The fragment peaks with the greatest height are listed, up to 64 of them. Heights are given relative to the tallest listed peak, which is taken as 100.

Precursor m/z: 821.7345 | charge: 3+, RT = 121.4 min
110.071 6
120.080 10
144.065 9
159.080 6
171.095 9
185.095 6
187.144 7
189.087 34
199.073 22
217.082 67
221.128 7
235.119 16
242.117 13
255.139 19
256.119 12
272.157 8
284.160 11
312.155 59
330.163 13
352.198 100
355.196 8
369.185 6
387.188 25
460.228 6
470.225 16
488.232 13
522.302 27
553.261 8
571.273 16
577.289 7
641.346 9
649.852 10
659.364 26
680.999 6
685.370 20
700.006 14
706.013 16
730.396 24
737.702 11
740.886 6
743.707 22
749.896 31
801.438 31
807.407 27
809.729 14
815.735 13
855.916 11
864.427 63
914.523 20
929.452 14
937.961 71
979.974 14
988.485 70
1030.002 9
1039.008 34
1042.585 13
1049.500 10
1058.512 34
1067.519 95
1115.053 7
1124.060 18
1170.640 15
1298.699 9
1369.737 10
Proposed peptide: DTLGTTFNDEAQQQLAAHGLPHV
Match confidence: 0.99
Also possible: none close
PTMs: none | Molecular formula: C106H163N31O37 | Precursor mass error: -0.4 ppm | Intensity explained: 82% | Bonds covered: 18 of 22 | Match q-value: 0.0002 | Neutral mass: 2462.182 Da | Termini: one end was not made by the enzyme | Residues whose order the peaks leave open: D1-T2, G19-L20, P21-V23
Fragment ions: 110.07 -> immonium H, 120.08 -> immonium F, 189.09 -> a2, 199.07 -> b2-H2O, 217.08 -> b2, 235.12 -> int(PH), 312.16 -> b3-H2O, 330.16 -> b3, 352.20 -> y3, 387.19 -> b4, 470.23 -> b5-H2O, 488.23 -> b5, 522.30 -> y5, 571.27 -> b6-H2O, 649.85 -> y12²⁺, 659.36 -> y6, 685.37 -> y13²⁺, 730.40 -> y7, 740.89 -> y14-H2O²⁺, 749.90 -> y14²⁺, 801.44 -> y8, 807.41 -> y15²⁺, 815.74 -> precursor-H2O³⁺, 855.92 -> y16-NH3²⁺, 864.43 -> y16²⁺, 914.52 -> y9, 929.45 -> y17-NH3²⁺, 937.96 -> y17²⁺, 979.97 -> y18-NH3²⁺, 988.49 -> y18²⁺, 1030.00 -> y19-H2O²⁺, 1039.01 -> y19²⁺, 1042.59 -> y10, 1058.51 -> y20-H2O²⁺, 1067.52 -> y20²⁺, 1115.05 -> y21-H2O²⁺, 1124.06 -> y21²⁺, 1170.64 -> y11, 1298.70 -> y12, 1369.74 -> y13

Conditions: Sample: Heligmosomoides polygyrus bakeri. Sample details: material: excretory-secretory products; time: L4 stage (6 days post infection). Cleaved with trypsin. Source instrument: LTQ Orbitrap Elite.